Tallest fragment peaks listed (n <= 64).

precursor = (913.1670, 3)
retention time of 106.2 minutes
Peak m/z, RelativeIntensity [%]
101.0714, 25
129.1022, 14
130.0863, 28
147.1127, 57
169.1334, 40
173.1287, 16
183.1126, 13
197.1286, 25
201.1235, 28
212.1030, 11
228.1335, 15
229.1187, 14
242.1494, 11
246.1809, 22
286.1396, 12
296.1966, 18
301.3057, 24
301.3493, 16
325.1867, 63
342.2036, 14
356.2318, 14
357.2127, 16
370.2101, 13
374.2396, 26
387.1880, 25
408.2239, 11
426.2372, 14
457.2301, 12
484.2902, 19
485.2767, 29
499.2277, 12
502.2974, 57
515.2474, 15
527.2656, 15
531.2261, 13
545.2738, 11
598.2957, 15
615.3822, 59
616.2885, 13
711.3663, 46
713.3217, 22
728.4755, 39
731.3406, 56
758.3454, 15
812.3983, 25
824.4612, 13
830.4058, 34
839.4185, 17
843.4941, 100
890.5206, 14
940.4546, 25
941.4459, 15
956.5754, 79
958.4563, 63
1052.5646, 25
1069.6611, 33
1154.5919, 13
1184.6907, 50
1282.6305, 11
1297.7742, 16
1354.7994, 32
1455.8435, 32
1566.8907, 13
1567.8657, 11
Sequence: VTLGCAADVQPVQTGLDLLDILQQVK
Posterior probability: 99%
Elemental formula: C120H205N31O39S; Calculated mass: 2736.4732 Da; Error: +2.2 ppm; Bond coverage: 19 of 25; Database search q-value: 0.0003; Specificity: one end was not made by the enzyme; Order not fixed by the main ion series: V1-T2, L3-A6, A7-D8, P11-V12
What each peak is: 101.0714 [imm. Q], 129.1022 [y1-H2O], 130.0863 [y1-NH3], 147.1127 [y1], 169.1334 [internal-PV-CO], 173.1287 [a2], 183.1126 [b2-H2O], 197.1286 [internal-PV], 201.1235 [b2], 228.1335 [internal-VQ], 229.1187 [internal-LD], 242.1494 [internal-LQ], 246.1809 [y2], 286.1396 [internal-ADV], 296.1966 [b3-H2O], 325.1867 [internal-VQP], 342.2036 [internal-LDL], 356.2318 [y3-H2O], 357.2127 [y3-NH3], 370.2101 [internal-LQQ], 374.2396 [y3], 387.1880 [internal-TGLD], 426.2372 [internal-PVQT], 457.2301 [internal-DLLD], 484.2902 [y4-H2O], 485.2767 [y4-NH3], 502.2974 [y4], 527.2656 [b6-H2O], 545.2738 [b6], 598.2957 [b7-H2O], 615.3822 [y5], 713.3217 [b8-H2O], 728.4755 [y6], 731.3406 [b8], 812.3983 [b9-H2O], 830.4058 [b9], 843.4941 [y7], 890.5206 [y16++], 940.4546 [b10-H2O], 941.4459 [b10-NH3], 956.5754 [y8], 958.4563 [b10], 1069.6611 [y9], 1154.5919 [b12], 1184.6907 [y10], 1282.6305 [b13], 1297.7742 [y11], 1354.7994 [y12], 1455.8435 [y13], 1566.8907 [y14-NH3]

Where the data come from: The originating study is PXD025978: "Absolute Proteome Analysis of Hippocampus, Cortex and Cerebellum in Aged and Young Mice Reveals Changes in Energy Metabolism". Sample origin: Mus musculus. Sample details: strain: C57BL/10J; extract: SDS lysate, MED FASP LysC and trypsin digest. Digestion protease: trypsin. Run on Q Exactive HF, fragmented with HCD.